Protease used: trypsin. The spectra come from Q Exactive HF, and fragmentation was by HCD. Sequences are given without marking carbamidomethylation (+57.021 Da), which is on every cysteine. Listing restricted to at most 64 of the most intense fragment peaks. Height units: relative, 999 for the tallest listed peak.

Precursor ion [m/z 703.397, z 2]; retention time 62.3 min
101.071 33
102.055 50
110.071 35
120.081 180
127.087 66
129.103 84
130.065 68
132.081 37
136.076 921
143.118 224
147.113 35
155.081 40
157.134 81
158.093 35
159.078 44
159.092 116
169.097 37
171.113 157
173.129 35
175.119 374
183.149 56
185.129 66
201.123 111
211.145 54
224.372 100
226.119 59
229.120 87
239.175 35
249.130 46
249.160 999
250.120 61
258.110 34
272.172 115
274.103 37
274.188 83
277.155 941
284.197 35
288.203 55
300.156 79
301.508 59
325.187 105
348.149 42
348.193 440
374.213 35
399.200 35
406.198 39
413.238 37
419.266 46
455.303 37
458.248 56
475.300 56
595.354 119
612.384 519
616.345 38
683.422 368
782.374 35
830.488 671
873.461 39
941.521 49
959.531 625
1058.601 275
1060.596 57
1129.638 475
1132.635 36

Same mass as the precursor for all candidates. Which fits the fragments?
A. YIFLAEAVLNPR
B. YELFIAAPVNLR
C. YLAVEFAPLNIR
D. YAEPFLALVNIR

Candidate C. Matched b and y ions by option: 4 for A, 3 for B, 10 for C and 2 for D.

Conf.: firm, 99%
Assigned peaks:
ion	m/z
Imm-E	102.055
Imm-F	120.081
Imm-Y	136.076
int AV-CO	143.118
int LA-CO	157.134
y1-NH3+	158.093
int AP	169.097
int AV	171.113
y1+	175.119
int PL-CO	183.149
int LA	185.129
int VE-CO	201.123
int PL	211.145
int VE	229.120
a2+	249.160
b2+	277.155
int LAV	284.197
y2+	288.203
int AVE	300.156
int PLN	325.187
b3+	348.193
int LAVE	413.238
y5-NH3+	595.354
y5+	612.384
y6+	683.422
y7+	830.488
y8-H2O+	941.521
y8+	959.531
y9+	1058.601
y10+	1129.638